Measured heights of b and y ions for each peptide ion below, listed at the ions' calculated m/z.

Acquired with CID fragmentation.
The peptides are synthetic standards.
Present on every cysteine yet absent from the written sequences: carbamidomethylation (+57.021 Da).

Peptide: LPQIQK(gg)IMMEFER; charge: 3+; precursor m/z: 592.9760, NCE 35
BEGIN PEAKS
{175.1190, 3} [y1]
{211.1441, 2} [b2]
{226.1186, 4} [y3(2+)]
{304.1616, 4} [y2]
{339.2027, 14} [b3]
{356.1602, 29} [y5(2+)]
{411.7452, 7} [b6(2+)]
{421.6804, 14} [y6(2+)]
{451.2299, 31} [y3]
{452.2867, 27} [b4]
{468.2873, 9} [b7(2+)]
{478.2224, 6} [y7(2+)]
{533.8075, 29} [b8(2+)]
{580.3453, 88} [b5]
{599.2914, 3} [y8(2+)]
{663.3207, 15} [y9(2+)]
{711.3130, 100} [y5]
{719.8627, 13} [y10(2+)]
{737.3832, 3} [b11(2+)]
{783.8920, 11} [y11(2+)]
{801.9045, 5} [b12(2+)]
{822.4832, 12} [b6]
{832.4184, 28} [y12(2+)]
{842.3535, 78} [y6]
{935.5673, 13} [b7]
{955.4376, 9} [y7]
{1066.6078, 3} [b8]
END PEAKS

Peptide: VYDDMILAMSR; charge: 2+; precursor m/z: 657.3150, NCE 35
BEGIN PEAKS
{262.1510, 23} [y2]
{263.1390, 15} [b2]
{378.1660, 11} [b3]
{393.1915, 54} [y3]
{464.2286, 84} [y4]
{493.1929, 12} [b4]
{526.2492, 2} [y9(2+)]
{577.3126, 100} [y5]
{607.7808, 7} [y10(2+)]
{624.2334, 26} [b5]
{690.3967, 49} [y6]
{737.3174, 60} [b6]
{821.4372, 16} [y7]
{850.4015, 51} [b7]
{921.4387, 45} [b8]
{936.4641, 21} [y8]
{1051.4911, 84} [y9]
{1052.4791, 54} [b9]
{1139.5111, 5} [b10]
{1214.5544, 4} [y10]
END PEAKS

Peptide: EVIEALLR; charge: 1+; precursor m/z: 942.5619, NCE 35
BEGIN PEAKS
{288.2030, 2} [y2]
{342.2024, 13} [b3]
{401.2871, 9} [y3]
{471.2449, 11} [b4]
{472.3242, 100} [y4]
{542.2820, 36} [b5]
{601.3668, 8} [y5]
{655.3661, 36} [b6]
{714.4509, 8} [y6]
{768.4502, 6} [b7]
{813.5193, 68} [y7]
END PEAKS

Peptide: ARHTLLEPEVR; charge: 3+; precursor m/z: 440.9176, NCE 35
BEGIN PEAKS
{175.1190, 3} [y1]
{233.6297, 4} [b4(2+)]
{250.6450, 26} [y4(2+)]
{274.1874, 16} [y2]
{290.1717, 12} [b5(2+)]
{346.7137, 21} [b6(2+)]
{365.2044, 3} [b3]
{371.7083, 12} [y6(2+)]
{403.2299, 6} [y3]
{411.2350, 100} [b7(2+)]
{459.7614, 2} [b8(2+)]
{466.2521, 5} [b4]
{500.2827, 74} [y4]
{524.2827, 8} [b9(2+)]
{579.3362, 20} [b5]
{629.3253, 19} [y5]
{692.4202, 6} [b6]
{742.4094, 17} [y6]
{821.4628, 10} [b7]
END PEAKS

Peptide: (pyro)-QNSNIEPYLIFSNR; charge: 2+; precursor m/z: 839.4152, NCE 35
BEGIN PEAKS
{289.1619, 1} [y2]
{376.1939, 8} [y3]
{427.1572, 11} [b4]
{505.2769, 2} [y8(2+)]
{523.2623, 62} [y4]
{540.2413, 60} [b5]
{636.3464, 22} [y5]
{669.2839, 37} [b6]
{683.3617, 2} [y11(2+)]
{726.8777, 3} [y12(2+)]
{749.4304, 9} [y6]
{766.3366, 2} [b7]
{783.8992, 2} [y13(2+)]
{912.4938, 2} [y7]
{929.4000, 8} [b8]
{1009.5466, 100} [y8]
{1042.4840, 16} [b9]
{1138.5891, 62} [y9]
{1155.5681, 42} [b10]
{1251.6732, 2} [y10]
{1302.6365, 7} [b11]
{1389.6685, 1} [b12]
END PEAKS

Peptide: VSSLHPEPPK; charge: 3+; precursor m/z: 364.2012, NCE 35
BEGIN PEAKS
{187.1077, 12} [b2]
{284.1605, 10} [y5(2+)]
{341.2183, 5} [y3]
{352.6899, 75} [y6(2+)]
{375.6927, 10} [b7(2+)]
{409.2320, 5} [y7(2+)]
{424.2191, 4} [b8(2+)]
{452.7480, 100} [y8(2+)]
{496.2640, 90} [y9(2+)]
{524.2827, 3} [b5]
{567.3137, 4} [y5]
END PEAKS

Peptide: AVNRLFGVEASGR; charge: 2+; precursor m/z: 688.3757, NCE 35
BEGIN PEAKS
{232.1404, 4} [y2]
{285.1557, 4} [b3]
{309.6639, 1} [y6(2+)]
{319.1725, 9} [y3]
{338.1747, 3} [y7(2+)]
{351.2083, 4} [b6(2+)]
{390.2096, 75} [y4]
{429.2532, 3} [b8(2+)]
{441.2568, 28} [b4]
{493.7745, 2} [b9(2+)]
{519.2521, 33} [y5]
{529.2931, 2} [b10(2+)]
{546.3015, 8} [y10(2+)]
{554.3409, 12} [b5]
{572.8091, 6} [b11(2+)]
{601.3198, 3} [b12(2+)]
{603.3229, 13} [y11(2+)]
{618.3206, 12} [y6]
{652.8571, 8} [y12(2+)]
{675.3420, 72} [y7]
{701.4093, 19} [b6]
{758.4308, 13} [b7]
{822.4105, 92} [y8]
{857.4992, 33} [b8]
{935.4945, 73} [y9]
{986.5418, 100} [b9]
{1057.5789, 23} [b10]
{1144.6110, 11} [b11]
{1201.6324, 18} [b12]
END PEAKS

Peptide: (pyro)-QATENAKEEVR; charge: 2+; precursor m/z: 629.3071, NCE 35
BEGIN PEAKS
{183.0764, 2} [b2]
{274.1874, 100} [y2]
{284.1241, 11} [b3]
{330.6874, 3} [y5(2+)]
{363.6745, 2} [b7(2+)]
{366.2060, 3} [y6(2+)]
{403.2299, 39} [y3]
{413.1667, 5} [b4]
{423.2274, 38} [y7(2+)]
{487.7487, 11} [y8(2+)]
{492.7171, 4} [b9(2+)]
{527.2096, 14} [b5]
{532.2725, 95} [y4]
{538.2725, 29} [y9(2+)]
{542.2513, 1} [b10(2+)]
{573.7911, 3} [y10(2+)]
{598.2467, 73} [b6]
{660.3675, 88} [y5]
{726.3417, 2} [b7]
{731.4046, 73} [y6]
{845.4476, 44} [y7]
{855.3843, 19} [b8]
{974.4902, 6} [y8]
{984.4269, 68} [b9]
{1083.4952, 6} [b10]
END PEAKS